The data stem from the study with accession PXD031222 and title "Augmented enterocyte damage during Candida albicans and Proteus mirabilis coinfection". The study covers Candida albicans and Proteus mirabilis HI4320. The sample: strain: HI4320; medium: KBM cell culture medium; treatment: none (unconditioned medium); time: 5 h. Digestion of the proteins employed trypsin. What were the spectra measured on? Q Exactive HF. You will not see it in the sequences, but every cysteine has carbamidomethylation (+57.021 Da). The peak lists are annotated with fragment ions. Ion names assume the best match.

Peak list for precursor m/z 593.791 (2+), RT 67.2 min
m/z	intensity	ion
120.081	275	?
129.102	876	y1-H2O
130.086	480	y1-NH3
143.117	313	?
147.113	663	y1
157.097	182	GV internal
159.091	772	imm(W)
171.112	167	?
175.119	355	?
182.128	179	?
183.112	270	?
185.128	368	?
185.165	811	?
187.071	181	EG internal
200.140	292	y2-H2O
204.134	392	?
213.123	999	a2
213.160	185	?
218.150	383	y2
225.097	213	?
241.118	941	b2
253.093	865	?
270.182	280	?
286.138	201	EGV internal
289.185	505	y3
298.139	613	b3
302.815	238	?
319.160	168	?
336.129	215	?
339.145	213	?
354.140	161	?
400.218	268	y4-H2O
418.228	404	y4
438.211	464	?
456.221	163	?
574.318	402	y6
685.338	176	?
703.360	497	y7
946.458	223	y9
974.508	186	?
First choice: [+26.0157]-VDGWEGVEAAK
Match probability: 90%
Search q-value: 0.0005 | Protein's organism: Proteus mirabilis | Precursor neutral mass: 1185.567 Da